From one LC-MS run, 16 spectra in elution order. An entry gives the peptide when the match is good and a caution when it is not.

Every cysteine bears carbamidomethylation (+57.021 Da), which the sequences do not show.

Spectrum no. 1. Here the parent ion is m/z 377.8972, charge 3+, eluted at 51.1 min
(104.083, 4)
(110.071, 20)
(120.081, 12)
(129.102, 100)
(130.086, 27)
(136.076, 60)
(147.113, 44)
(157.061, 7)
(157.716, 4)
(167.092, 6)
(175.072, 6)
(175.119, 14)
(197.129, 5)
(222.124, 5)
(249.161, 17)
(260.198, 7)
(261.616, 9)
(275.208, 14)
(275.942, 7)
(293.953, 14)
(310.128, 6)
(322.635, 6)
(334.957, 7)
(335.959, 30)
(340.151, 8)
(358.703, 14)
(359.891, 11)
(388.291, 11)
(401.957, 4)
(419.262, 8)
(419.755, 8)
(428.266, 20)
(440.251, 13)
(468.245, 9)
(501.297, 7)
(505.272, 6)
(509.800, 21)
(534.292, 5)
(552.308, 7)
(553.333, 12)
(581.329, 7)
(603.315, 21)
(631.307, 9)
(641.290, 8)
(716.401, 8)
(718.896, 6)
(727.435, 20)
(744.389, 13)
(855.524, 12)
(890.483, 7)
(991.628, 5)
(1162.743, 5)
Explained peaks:
y1-H2O: 129.102
imm(Y): 136.076
y1: 147.113
y1-NH3: 130.086
y8++: 509.800
a5: 603.315
y7++: 428.266
y6: 727.435
a2: 249.161
y2: 275.208
b6: 744.389
y7: 855.524
y3: 388.291
KD(-18.01)EI internal: 468.245
b5: 631.307
y7-NH3++: 419.755
D(-18.01)EI internal: 340.151
y7-H2O++: 419.262
Top hit: LYKD(-18.01)EIIKK
Confidence in the match: 60%
Could also be: LYKDE(-18.01)IIKK [30%]
The fragments leave the site open.
Neutral mass: 1130.670 Da

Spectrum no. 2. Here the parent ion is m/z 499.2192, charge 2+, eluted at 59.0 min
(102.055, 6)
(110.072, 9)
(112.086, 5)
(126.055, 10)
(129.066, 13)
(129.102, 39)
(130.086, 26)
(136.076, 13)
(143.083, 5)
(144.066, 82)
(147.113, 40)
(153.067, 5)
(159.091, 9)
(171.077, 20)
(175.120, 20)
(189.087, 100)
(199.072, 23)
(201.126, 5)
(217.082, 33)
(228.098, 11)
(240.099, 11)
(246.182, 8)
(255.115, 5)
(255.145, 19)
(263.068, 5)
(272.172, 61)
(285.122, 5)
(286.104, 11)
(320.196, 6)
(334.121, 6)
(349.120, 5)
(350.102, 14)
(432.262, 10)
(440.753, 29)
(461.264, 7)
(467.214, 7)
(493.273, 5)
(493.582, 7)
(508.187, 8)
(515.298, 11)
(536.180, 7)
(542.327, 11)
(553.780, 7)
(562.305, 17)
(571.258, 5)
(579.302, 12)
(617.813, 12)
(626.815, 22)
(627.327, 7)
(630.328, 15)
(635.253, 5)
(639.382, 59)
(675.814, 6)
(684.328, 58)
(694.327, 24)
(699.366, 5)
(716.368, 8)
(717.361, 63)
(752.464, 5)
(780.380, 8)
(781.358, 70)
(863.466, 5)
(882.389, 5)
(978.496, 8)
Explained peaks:
a2: 189.087
y6: 781.358
y6-CH4SO: 717.361
y1: 147.113
y1-H2O: 129.102
b2: 217.082
y1-NH3: 130.086
y5: 694.327
b2-H2O: 199.072
y5-CH4SO: 630.328
SN(+0.98)M(+15.99) internal: 350.102
y4: 579.302
y4-CH4SO: 515.298
b3-H2O: 286.104
y3: 432.262
imm(W): 159.091
y2: 246.182
SN(+0.98)M(+15.99)W internal: 536.180
y7: 882.389
Top hit: DTSN(+0.98)M(+15.99)WVK
Confidence in the match: 98%
Monoisotopic mass: 996.4222 Da; Neutral mass: 996.424 Da

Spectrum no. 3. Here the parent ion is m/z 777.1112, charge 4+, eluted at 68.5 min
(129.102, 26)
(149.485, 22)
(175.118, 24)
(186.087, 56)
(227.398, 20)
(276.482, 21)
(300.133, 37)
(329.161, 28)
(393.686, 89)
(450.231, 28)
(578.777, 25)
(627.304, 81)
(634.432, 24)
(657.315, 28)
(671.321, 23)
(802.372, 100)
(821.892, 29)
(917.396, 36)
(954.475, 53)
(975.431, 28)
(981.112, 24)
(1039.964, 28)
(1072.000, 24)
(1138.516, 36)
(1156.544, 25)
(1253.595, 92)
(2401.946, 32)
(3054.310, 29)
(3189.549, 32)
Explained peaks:
y7: 802.372
b6++: 393.686
AN internal: 186.087
b9-H2O: 1138.516
y8: 917.396
b14++: 821.892
b7++: 450.231
b5++: 329.161
y18++: 975.431
y19++: 1039.964
b5: 657.315
b9: 1156.544
b9++: 578.777
y1: 175.118
b11++: 671.321
Top hit: (+27.99)-HRTPHEIQEANSVDM(+15.99)SALKDPQTDADR
Confidence in the match: 15%
Could also be: HRT(+27.99)PHEIQEANSVDM(+15.99)SALKDPQTDADR [10%]
The fragments leave the site open.
Neutral mass: 3104.416 Da

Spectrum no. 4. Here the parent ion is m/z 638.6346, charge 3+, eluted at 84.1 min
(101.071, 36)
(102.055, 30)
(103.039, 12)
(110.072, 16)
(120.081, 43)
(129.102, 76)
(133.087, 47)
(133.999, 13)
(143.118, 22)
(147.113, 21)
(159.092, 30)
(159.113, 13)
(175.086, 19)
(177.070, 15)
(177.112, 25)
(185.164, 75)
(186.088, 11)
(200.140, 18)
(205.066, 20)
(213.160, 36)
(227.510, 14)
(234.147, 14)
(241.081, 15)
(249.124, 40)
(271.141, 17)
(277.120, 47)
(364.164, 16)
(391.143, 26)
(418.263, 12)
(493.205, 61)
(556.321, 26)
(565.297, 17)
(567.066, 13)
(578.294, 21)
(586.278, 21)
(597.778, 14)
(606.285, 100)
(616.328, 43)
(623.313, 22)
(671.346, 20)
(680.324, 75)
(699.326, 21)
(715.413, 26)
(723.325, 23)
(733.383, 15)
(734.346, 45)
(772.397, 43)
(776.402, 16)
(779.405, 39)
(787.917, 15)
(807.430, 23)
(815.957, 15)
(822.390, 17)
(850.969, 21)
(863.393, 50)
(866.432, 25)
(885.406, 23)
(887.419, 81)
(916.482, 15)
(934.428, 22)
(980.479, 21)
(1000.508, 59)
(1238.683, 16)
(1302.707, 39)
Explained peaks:
b5: 606.285
y1-H2O: 129.102
y6: 680.324
b4: 493.205
b7: 863.393
b6: 734.346
y6-CH4SO: 616.328
y7: 779.405
imm(Q): 101.071
a1: 102.055
y8: 866.432
b8: 934.428
a5: 578.294
y1: 147.113
y9: 980.479
y5: 565.297
imm(H): 110.072
b3: 364.164
y4: 418.263
Top hit: (+27.99)-TPHEIQEANSVDM(+15.99)SALK
Confidence in the match: 65%
Could also be: T(+27.99)PHEIQEANSVDM(+15.99)SALK [10%]
The fragments leave the site open.
Neutral mass: 1912.882 Da

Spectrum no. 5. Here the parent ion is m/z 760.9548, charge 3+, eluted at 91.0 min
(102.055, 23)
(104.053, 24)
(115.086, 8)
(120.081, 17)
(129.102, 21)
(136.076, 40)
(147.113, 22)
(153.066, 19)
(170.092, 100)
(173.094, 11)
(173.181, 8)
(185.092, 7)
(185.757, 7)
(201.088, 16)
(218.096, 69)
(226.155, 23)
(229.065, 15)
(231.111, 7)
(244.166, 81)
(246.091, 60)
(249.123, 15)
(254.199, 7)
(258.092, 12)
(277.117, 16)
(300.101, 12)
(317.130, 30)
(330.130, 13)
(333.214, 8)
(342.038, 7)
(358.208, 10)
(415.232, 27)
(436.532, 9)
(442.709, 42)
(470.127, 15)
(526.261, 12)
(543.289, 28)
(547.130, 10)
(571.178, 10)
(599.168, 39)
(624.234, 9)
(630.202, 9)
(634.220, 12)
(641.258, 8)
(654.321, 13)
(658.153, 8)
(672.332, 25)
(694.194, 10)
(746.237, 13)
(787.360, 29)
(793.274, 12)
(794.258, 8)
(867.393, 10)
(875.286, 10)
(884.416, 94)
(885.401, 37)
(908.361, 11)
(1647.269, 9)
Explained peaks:
y8: 884.416
y2: 244.166
a2: 218.096
b2: 246.091
y8++: 442.709
imm(Y): 136.076
b5: 599.168
b3: 317.130
y7: 787.360
y5: 543.289
y4: 415.232
y6: 672.332
imm(M): 104.053
imm(E): 102.055
y2-H2O: 226.155
y1: 147.113
y1-H2O: 129.102
imm(F): 120.081
EF internal: 277.117
b4: 470.127
EF-CO internal: 249.123
b2-NH3: 229.065
y6-H2O: 654.321
b6: 746.237
y5-NH3: 526.261
b3-NH3: 300.101
y3: 358.208
b7: 875.286
a5: 571.178
y8-NH3: 867.393
Top hit: NMAEEFEYDDEPDEQGNPK with an aluminium ion in place of three protons (+23.958 Da) (unlocalised)
Confidence in the match: 90%
Neutral mass: 2279.843 Da

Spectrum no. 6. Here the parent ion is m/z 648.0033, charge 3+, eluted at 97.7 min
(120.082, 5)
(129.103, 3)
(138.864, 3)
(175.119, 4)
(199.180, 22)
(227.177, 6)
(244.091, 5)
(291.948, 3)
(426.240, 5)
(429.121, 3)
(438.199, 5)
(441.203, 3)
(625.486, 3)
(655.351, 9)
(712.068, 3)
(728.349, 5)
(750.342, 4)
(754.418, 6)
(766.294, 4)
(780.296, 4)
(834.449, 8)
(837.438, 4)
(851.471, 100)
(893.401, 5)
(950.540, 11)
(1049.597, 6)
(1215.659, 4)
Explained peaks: no assignments
Top hit: no confident match
Neutral mass: 1940.988 Da

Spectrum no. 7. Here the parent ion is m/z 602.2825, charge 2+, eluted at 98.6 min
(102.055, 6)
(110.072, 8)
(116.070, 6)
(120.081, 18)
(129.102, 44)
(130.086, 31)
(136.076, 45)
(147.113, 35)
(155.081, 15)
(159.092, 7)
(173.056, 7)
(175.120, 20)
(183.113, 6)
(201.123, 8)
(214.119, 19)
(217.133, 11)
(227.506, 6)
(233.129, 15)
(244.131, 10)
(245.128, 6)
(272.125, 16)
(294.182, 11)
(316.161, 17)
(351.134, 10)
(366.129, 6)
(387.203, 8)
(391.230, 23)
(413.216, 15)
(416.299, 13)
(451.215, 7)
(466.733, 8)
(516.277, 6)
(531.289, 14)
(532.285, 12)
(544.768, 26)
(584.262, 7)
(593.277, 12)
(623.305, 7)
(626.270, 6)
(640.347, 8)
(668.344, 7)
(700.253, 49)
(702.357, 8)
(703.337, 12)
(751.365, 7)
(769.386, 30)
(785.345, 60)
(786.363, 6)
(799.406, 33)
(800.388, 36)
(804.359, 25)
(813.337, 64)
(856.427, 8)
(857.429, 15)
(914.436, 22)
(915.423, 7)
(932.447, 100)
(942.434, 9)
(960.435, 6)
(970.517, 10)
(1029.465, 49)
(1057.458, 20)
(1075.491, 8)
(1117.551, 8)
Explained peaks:
y7: 932.447
b7: 813.337
a7: 785.345
a9: 1029.465
b6: 700.253
imm(Y): 136.076
y1-H2O: 129.102
y1: 147.113
y1-NH3: 130.086
y6: 769.386
y9++: 544.768
y3: 391.230
y7-H2O: 914.436
b9: 1057.458
imm(F): 120.081
b3: 272.125
precursor-H2O++: 593.277
y2: 294.182
PF-CO internal: 217.133
a3: 244.131
y7++: 466.733
b2: 173.056
y7-NH3: 915.423
y6-H2O: 751.365
PF internal: 245.128
Top hit: DGVYENIPFK and a sodium ion in place of a proton (+21.982 Da), position not fixed by the fragments
Confidence in the match: 90%
Neutral mass: 1202.550 Da

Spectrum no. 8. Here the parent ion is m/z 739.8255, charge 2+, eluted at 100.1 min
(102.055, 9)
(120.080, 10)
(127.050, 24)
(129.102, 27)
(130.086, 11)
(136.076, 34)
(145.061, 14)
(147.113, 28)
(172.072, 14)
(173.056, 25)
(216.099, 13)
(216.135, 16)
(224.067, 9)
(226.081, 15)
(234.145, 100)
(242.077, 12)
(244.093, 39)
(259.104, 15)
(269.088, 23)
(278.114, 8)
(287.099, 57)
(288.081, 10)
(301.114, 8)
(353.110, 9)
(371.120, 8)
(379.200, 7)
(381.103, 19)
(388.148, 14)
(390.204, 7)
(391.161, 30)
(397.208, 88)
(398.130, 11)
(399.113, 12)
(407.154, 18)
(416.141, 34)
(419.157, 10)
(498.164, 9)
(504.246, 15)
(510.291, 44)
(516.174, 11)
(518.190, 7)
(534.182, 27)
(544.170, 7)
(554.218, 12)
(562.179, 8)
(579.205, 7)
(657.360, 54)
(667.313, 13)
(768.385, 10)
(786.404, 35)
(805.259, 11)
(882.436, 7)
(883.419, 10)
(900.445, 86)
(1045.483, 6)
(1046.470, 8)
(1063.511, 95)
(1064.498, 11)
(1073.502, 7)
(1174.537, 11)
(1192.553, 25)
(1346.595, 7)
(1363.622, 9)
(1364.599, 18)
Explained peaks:
y2: 234.145
y8: 1063.511
y3: 397.208
y7: 900.445
b3: 287.099
y5: 657.360
y4: 510.291
NE internal: 244.093
y6: 786.404
b4: 416.141
imm(Y): 136.076
NEF internal: 391.161
y1: 147.113
y1-H2O: 129.102
y9: 1192.553
b2: 173.056
b3-H2O: 269.088
NEY internal: 407.154
y2-H2O: 216.135
NEFL internal: 504.246
NE-H2O internal: 226.081
a3: 259.104
GN internal: 172.072
a2: 145.061
a4: 388.148
NE-CO internal: 216.099
b4-NH3: 399.113
y1-NH3: 130.086
b7-NH3: 805.259
b4-H2O: 398.130
y9-H2O: 1174.537
imm(F): 120.080
y7-NH3: 883.419
imm(E): 102.055
y11: 1363.622
b5-NH3: 562.179
YN internal: 278.114
GNE internal: 301.114
y3-H2O: 379.200
b5: 579.205
y11-NH3: 1346.595
EFL internal: 390.204
y7-H2O: 882.436
Top hit: N(+0.98)GNEYNEFLYSK
Confidence in the match: 90%
Could also be: NGN(+0.98)EYNEFLYSK [10%]
The fragments leave the site open.
Monoisotopic mass: 1477.6361 Da; Neutral mass: 1477.636 Da

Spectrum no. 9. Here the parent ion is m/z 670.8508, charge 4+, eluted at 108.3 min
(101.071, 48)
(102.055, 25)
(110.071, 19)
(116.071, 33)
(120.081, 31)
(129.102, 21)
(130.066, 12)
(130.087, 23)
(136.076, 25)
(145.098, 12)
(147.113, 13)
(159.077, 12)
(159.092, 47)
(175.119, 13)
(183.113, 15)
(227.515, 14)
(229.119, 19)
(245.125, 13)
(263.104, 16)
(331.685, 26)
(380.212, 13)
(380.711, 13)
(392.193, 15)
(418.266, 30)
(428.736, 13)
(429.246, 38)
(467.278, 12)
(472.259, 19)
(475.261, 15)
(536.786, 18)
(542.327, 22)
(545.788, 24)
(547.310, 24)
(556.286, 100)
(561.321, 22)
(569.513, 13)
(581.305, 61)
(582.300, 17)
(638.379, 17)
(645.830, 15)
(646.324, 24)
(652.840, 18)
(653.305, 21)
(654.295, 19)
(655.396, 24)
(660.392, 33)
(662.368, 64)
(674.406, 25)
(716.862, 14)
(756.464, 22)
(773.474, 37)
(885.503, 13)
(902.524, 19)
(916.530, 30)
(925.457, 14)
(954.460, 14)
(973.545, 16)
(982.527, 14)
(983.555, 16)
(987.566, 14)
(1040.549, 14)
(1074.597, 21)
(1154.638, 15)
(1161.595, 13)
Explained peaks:
b6: 662.368
b11++: 581.305
imm(Q): 101.071
y7: 773.474
y6: 660.392
imm(F): 120.081
y4: 418.266
y8: 916.530
b6++: 331.685
imm(E): 102.055
y5: 547.310
b10++: 545.788
y1-NH3: 130.087
y7-NH3: 756.464
y10: 1074.597
y1-H2O: 129.102
b9++: 472.259
imm(H): 110.071
b10-H2O++: 536.786
b5+++: 183.113
b12++: 645.830
y9: 987.566
b18++: 954.460
b11: 1161.595
y1: 147.113
b7++: 380.212
b8++: 428.736
SA internal: 159.077
Top hit: KPIHADPPSFAEQSTSAE(+14.02)ILETGIK
Confidence in the match: 60%
Could also be: KPIHADPPSFAE(+14.02)QSTSAEILETGIK [25%]
The fragments leave the site open.
Neutral mass: 2679.374 Da

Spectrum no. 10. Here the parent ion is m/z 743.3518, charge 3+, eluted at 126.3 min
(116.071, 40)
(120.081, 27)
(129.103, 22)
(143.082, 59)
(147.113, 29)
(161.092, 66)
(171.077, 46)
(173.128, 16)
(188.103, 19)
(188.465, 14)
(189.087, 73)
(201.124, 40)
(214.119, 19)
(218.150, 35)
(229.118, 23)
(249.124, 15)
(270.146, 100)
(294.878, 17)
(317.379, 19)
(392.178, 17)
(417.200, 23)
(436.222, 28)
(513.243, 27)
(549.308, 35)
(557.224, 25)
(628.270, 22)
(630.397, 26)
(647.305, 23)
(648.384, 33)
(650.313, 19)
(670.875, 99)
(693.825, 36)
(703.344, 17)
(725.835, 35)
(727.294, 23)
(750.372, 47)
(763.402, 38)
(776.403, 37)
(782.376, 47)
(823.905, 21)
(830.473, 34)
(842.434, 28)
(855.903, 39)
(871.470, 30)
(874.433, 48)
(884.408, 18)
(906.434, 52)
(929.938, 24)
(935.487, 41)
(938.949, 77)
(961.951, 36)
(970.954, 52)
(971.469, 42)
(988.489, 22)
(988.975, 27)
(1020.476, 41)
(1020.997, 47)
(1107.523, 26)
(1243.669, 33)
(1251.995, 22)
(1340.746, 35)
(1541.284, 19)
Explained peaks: no assignments
Top hit: no confident match
Neutral mass: 2227.034 Da

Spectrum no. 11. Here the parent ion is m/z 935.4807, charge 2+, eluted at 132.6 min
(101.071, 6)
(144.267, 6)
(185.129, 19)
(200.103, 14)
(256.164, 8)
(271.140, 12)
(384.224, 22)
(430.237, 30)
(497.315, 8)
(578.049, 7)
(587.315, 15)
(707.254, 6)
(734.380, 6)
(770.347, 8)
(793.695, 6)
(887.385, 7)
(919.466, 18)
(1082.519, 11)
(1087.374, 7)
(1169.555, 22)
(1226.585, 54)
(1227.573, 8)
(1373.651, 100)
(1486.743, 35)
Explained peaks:
y12: 1373.651
y11: 1226.585
y13: 1486.743
y10: 1169.555
b4: 384.224
b2: 185.129
y8: 919.466
y5: 587.315
AQ internal: 200.103
AAQ internal: 271.140
y9: 1082.519
b5: 497.315
b3: 256.164
imm(Q): 101.071
y6: 734.380
Top hit: LAAQIFGSYNAFE(+14.02)PASR(+14.02)
Confidence in the match: 85%
Monoisotopic mass: 1868.9421 Da; Neutral mass: 1868.947 Da

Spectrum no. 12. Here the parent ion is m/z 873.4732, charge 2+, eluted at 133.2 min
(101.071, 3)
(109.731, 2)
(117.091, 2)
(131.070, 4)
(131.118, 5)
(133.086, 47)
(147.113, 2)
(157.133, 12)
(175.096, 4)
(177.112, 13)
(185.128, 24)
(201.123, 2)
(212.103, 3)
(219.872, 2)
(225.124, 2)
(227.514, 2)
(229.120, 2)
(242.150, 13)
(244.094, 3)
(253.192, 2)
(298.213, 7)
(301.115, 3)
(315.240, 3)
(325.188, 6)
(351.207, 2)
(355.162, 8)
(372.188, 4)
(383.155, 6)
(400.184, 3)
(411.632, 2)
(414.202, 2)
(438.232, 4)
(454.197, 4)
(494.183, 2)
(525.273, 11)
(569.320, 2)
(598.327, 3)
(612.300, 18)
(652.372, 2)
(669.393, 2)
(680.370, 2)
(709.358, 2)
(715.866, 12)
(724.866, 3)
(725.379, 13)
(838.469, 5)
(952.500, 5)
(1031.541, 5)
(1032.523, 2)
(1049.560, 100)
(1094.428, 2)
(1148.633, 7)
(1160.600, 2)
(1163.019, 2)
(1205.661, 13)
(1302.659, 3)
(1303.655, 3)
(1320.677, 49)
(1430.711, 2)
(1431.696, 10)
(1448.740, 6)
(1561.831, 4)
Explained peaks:
y10: 1049.560
y13: 1320.677
b2: 185.128
y6: 612.300
LQ internal: 242.150
y12: 1205.661
y7: 725.379
y14-H2O++: 715.866
a2: 157.133
y5: 525.273
y14-NH3: 1431.696
b3: 298.213
y11: 1148.633
y14: 1448.740
PNI internal: 325.188
y9: 952.500
y8: 838.469
y10-H2O: 1031.541
y4: 438.232
y15: 1561.831
y13-NH3: 1303.655
PN internal: 212.103
b6: 598.327
QN(+0.98)GV internal: 400.184
imm(Q): 101.071
QN(+0.98)G internal: 301.115
y14++: 724.866
QN(+0.98) internal: 244.094
y13-H2O: 1302.659
y14-H2O: 1430.711
y10-NH3: 1032.523
y1: 147.113
y3: 351.207
LQN(+0.98)G internal: 414.202
b7-NH3: 680.370
LS internal: 201.123
Top hit: ALLQN(+0.98)GVPNILSSSGFK
Confidence in the match: 99%
Monoisotopic mass: 1744.9360 Da; Neutral mass: 1744.932 Da

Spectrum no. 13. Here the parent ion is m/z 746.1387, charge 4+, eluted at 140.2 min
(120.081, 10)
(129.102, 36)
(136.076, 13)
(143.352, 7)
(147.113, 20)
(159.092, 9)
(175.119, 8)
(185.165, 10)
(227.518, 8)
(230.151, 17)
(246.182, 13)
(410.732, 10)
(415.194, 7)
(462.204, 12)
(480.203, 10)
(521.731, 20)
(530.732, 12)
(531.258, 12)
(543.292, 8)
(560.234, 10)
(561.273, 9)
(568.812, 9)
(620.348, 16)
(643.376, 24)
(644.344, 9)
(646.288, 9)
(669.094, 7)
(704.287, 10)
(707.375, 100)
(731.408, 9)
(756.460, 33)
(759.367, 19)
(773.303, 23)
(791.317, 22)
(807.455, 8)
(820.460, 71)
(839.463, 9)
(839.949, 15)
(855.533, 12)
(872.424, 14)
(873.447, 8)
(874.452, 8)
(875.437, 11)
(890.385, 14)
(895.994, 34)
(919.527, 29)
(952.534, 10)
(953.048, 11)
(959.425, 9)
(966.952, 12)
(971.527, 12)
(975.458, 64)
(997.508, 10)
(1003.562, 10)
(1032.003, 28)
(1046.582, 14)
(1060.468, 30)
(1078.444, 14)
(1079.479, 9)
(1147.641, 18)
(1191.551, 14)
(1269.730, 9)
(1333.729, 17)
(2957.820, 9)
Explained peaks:
y6: 707.375
y7: 820.460
b18++: 975.458
y1-H2O: 129.102
y15++: 895.994
y7-CH4SO: 756.460
b11-H2O: 1060.468
y8: 919.527
b19++: 1032.003
y6-CH4SO: 643.376
b8-H2O: 773.303
b8: 791.317
y1: 147.113
y10: 1147.641
TK internal: 230.151
y11: 1333.729
y5: 620.348
y18++: 1046.582
b9: 890.385
b12: 1191.551
y2: 246.182
b11-H2O++: 530.732
LSNM(+15.99) internal: 462.204
DTKW internal: 531.258
y8-CH4SO: 855.533
b18-NH3++: 966.952
b10-H2O++: 480.203
y7++: 410.732
b5: 560.234
y16++: 952.534
b7: 704.287
y12++: 731.408
y11-CH4SO: 1269.730
imm(W): 159.092
KWDI internal: 543.292
NKN(+0.98)G internal: 415.194
Top hit: DSNKN(+0.98)GSSVSTILDTKWDIVLSNM(+15.99)LVK
Confidence in the match: 75%
Could also be: DSN(+0.98)KNGSSVSTILDTKWDIVLSNM(+15.99)LVK [15%]
The fragments leave the site open.
Neutral mass: 2980.526 Da

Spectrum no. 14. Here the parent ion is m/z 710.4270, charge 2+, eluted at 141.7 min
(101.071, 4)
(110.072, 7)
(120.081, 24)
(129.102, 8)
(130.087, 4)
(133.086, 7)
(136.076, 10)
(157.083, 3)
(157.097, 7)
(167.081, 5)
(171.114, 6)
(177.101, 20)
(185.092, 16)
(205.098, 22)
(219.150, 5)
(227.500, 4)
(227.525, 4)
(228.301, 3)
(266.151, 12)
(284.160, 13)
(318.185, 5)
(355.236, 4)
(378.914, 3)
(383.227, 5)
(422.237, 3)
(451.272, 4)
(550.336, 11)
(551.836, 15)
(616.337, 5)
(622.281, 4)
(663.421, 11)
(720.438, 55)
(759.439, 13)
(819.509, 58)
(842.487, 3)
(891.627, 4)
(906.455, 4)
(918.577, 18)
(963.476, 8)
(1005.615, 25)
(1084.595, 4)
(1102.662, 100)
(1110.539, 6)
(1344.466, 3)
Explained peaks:
y10: 1102.662
y7: 819.509
y6: 720.438
y9: 1005.615
imm(F): 120.081
b2: 205.098
a2: 177.101
y8: 918.577
PS internal: 185.092
y10++: 551.836
PSV internal: 284.160
PSV-H2O internal: 266.151
y4: 550.336
y5: 663.421
imm(Y): 136.076
VG-CO internal: 129.102
VG internal: 157.097
GI internal: 171.114
PSVV internal: 383.227
PS-H2O internal: 167.081
b3: 318.185
y3: 451.272
Top hit: GFLPSVVGIVVYR(+14.02)
Confidence in the match: 85%
Monoisotopic mass: 1418.8286 Da; Neutral mass: 1418.839 Da

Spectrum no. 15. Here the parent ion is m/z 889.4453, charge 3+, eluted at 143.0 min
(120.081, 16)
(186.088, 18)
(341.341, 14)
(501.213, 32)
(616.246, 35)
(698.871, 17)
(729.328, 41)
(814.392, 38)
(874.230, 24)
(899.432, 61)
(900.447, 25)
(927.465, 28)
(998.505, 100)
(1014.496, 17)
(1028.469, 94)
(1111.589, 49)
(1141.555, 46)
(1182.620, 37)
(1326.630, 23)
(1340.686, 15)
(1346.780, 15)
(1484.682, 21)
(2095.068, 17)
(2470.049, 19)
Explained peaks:
b8: 998.505
y8: 1028.469
y7: 899.432
b9: 1111.589
y9: 1141.555
y5: 729.328
b6: 814.392
b10: 1182.620
y4: 616.246
y3: 501.213
b7: 927.465
y11: 1326.630
y13: 1484.682
GQ internal: 186.088
b12: 1340.686
Top hit: RLWDQDIAIAGTGQIEGLLDYM(+31.99)R
Confidence in the match: 85%
Monoisotopic mass: 2665.3170 Da; Neutral mass: 2665.314 Da

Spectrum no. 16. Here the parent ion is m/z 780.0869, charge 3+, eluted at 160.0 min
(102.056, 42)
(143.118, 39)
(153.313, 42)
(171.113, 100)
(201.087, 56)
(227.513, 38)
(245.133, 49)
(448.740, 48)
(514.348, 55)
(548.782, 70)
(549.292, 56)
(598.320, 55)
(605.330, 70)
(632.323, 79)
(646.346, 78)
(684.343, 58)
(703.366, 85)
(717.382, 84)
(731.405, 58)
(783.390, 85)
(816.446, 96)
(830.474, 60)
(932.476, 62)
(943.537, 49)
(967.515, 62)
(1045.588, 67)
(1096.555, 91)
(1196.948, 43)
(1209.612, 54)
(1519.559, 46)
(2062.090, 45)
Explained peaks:
b2: 171.113
b11: 1096.555
b8: 783.390
y7: 717.382
y6: 646.346
b10: 967.515
y8: 830.474
imm(E): 102.056
a2: 143.118
Top hit: VAVDDPSVLAEVE(+14.02)AVLAGVE(+14.02)AEK
Confidence in the match: 15%
Could also be: VAVDDPSVLAEVE(+14.02)AVLAGVEAE(+14.02)K [15%]
The fragments leave the site open.
Neutral mass: 2337.239 Da

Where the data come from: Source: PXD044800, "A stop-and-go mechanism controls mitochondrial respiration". Taxonomy: Saccharomyces cerevisiae. Conditions of this sample: material: mitochondria. The proteins had been digested by trypsin. Instrument = Orbitrap Exploris 480.